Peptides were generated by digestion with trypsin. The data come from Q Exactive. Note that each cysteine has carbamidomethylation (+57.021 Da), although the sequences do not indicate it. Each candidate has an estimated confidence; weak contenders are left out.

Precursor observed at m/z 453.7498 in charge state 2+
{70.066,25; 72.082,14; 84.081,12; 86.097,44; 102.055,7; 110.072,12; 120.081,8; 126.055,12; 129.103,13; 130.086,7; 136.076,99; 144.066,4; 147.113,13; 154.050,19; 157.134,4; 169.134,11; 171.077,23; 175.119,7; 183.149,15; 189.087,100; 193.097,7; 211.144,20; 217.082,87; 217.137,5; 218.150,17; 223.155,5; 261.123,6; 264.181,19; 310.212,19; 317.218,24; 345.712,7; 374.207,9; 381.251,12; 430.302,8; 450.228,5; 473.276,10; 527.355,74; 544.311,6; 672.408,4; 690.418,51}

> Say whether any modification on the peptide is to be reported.
Modifications to report: none.

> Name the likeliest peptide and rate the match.
SEYPIVAK
P(correct): 0.99

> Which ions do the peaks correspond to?
147.113 -> y1+; 218.150 -> y2+; 317.218 -> y3+; 430.302 -> y4+; 527.355 -> y5+; 264.181 -> y5++; 690.418 -> y6+; 345.712 -> y6++; 217.082 -> b2+; 129.103 -> y1-H2O+; 130.086 -> y1-NH3+; 189.087 -> a2+; 183.149 -> int(PI-CO); 211.144 -> int(PI); 261.123 -> int(YP); 310.212 -> int(PIV); 374.207 -> int(YPI); 381.251 -> int(PIVA); 473.276 -> int(YPIV); 70.066 -> Imm-P; 72.082 -> Imm-V; 84.081 -> Imm-K-NH3; 86.097 -> Imm-L/I; 102.055 -> Imm-E; 136.076 -> Imm-Y

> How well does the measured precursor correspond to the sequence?
Referenced to the computed m/z of 453.7502, the error is -0.9 ppm.

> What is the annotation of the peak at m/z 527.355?
m/z: 527.355 | Ion: y5+ | Description: the last 5 residues (PIVAK), charge 1+

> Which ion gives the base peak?
m/z 189.087 represents a2+, namely the first 2 residues (SE), charge 1+, minus CO.

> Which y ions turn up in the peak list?
y1, y2, y3, y4, y5 and y6.